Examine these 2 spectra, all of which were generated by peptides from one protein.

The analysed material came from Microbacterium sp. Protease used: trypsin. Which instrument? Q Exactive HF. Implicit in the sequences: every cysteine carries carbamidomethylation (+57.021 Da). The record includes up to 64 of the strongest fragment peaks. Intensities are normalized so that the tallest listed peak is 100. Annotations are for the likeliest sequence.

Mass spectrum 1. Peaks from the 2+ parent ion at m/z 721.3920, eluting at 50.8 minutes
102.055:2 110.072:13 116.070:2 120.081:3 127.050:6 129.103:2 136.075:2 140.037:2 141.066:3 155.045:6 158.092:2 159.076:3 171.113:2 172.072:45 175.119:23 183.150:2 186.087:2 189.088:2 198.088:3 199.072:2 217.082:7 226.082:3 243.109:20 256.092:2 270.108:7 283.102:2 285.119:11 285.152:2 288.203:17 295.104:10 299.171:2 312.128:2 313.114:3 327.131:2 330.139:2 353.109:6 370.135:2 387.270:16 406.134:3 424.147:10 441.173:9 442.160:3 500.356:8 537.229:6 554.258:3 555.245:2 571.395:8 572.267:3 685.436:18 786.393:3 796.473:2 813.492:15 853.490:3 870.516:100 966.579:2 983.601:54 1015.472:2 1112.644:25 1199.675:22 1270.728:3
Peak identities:
ion	m/z
y(1)	175.119
y(2)	288.203
y(3)	387.270
y(4)	500.356
y(5)	571.395
y(6)	685.436
y(7)	813.492
y(8)	870.516
y(9)	983.601
y(10)	1112.644
y(11)	1199.675
b(2)	172.072
b(3)	243.109
b(4)	330.139
b(6)	572.267
y(1)-NH3	158.092
y(7)-NH3	796.473
y(8)-NH3	853.490
y(9)-NH3	966.579
b(2)-NH3	155.045
b(3)-NH3	226.082
b(4)-H2O	312.128
b(4)-NH3	313.114
b(5)-H2O	441.173
b(5)-NH3	442.160
b(6)-H2O	554.258
b(6)-NH3	555.245
internal AS-H2O	141.066
internal AS	159.076
internal LG	171.113
internal NA	186.087
internal SE-CO	189.088
internal SE-H2O	199.072
internal SE	217.082
internal LGQ	299.171
immonium E	102.055
Top candidate: GNASELGQNALVIR
ID confidence: high, 99%

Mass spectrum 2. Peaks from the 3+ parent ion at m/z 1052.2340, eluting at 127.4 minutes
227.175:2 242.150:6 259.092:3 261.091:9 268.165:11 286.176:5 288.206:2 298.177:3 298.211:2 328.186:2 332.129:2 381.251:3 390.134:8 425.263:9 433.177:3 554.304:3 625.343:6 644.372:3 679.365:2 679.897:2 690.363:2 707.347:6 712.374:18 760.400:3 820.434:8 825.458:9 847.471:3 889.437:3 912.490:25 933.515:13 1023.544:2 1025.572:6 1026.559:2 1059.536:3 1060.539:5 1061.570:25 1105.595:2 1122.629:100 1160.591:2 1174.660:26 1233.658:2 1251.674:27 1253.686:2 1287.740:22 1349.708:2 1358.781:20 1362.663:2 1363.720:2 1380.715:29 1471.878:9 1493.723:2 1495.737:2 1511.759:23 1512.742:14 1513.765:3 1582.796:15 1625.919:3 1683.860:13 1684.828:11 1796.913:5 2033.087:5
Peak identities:
ion	m/z
y(2)	288.206
y(3)	425.263
y(4)	554.304
y(5)	625.343
y(6)	712.374
y(7)	825.458
y(8)	912.490
y(9)	1025.572
y(10)	1122.629
y(11)	1251.674
y(12)	1380.715
y(13)	1511.759
y(14)	1582.796
y(15)	1683.860
y(16)	1796.913
b(3)	328.186
b(6)	707.347
b(7)	820.434
b(8)	933.515
b(9)	1061.570
b(10)	1174.660
b(11)	1287.740
b(11)^2	644.372
b(12)	1358.781
b(12)^2	679.897
b(13)	1471.878
b(18)	2033.087
y(10)-NH3	1105.595
y(11)-H2O	1233.658
y(13)-H2O	1493.723
b(15)-H2O	1625.919
internal LL	227.175
internal EE	259.092
internal ME	261.091
internal ALT-H2O	268.165
internal ALT	286.176
internal PIS	298.177
internal LLA	298.211
internal AME	332.129
internal MEE	390.134
internal TAME	433.177
Top candidate: DVIQNHLLQLLALTAMEEPISLSAEHLR
ID confidence: high, 99%
Probably co-isolated: GLAQSLNEHEIGVVVLGEFTGIEAGQEVTR (3+, m/z 1051.55): b(3) 242.150, y(7) 760.400, y(8) 889.437, y(11) 1160.591

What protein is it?
Glucose-6-phosphate dehydrogenase (zwf, A0ACD4BAP3, Microbacterium maritypicum).

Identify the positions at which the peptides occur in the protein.
DVIQNHLLQLLALTAMEEPISLSAEHLR (264-291), GNASELGQNALVIR (391-404).

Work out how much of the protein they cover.
Of 516 residues, they cover 42 (8%).